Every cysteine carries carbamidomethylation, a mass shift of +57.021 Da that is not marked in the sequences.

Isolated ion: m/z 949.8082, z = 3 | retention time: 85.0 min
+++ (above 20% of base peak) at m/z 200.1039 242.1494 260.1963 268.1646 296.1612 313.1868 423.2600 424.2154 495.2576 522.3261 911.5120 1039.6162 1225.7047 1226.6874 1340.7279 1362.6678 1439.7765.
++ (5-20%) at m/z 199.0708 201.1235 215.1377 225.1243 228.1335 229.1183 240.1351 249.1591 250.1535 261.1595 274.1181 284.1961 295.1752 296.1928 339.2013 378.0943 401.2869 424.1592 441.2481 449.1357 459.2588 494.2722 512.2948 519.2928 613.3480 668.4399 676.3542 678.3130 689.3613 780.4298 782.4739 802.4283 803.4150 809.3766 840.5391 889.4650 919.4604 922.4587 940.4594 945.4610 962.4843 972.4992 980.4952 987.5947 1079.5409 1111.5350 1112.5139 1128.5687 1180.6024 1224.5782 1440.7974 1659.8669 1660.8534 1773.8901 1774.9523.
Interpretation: QALQAIDM(ox)DANGYVDWKEFLVYLK selected as M+1
Chance of being right: 90%
Runners-up: none in contention
Explained intensity: 64%
Backbone bonds with an ion: 16 of 23
Matched peaks: 260.1963 y2 +LK, 423.2600 y3 +Y, 522.3261 y4 +V, 782.4739 y6 +FL, 911.5120 y7 +E, 1039.6162 y8 +K, 1225.7047 y9 +W, 613.3480 y9^2+, 1340.7279 y10 +D, 1439.7765 y11 +V, 1659.8669 y13 +GY, 1773.8901 y14 +N, 980.4952 y16^2+ +DA, 1111.5350 y18^2+ +DM(ox), 200.1039 b2 +QA, 313.1868 b3 +L, 441.2481 b4 +Q, 295.1752 b3-H2O, 296.1612 b3-NH3, 424.2154 b4-NH3, 494.2722 b5-H2O, 495.2576 b5-NH3, 201.1235 internal ID-CO, 229.1183 internal ID, 242.1494 internal LQ, 261.1595 internal FL, 378.0943 internal DM(ox)D, 449.1357 internal DM(ox)DA

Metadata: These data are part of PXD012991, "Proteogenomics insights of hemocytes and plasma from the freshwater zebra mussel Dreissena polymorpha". organism=Dreissena polymorpha. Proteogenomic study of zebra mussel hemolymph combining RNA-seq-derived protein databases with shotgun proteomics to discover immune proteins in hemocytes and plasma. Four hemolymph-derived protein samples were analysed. Proteins were cut into peptides with trypsin. These spectra were measured on Q Exactive.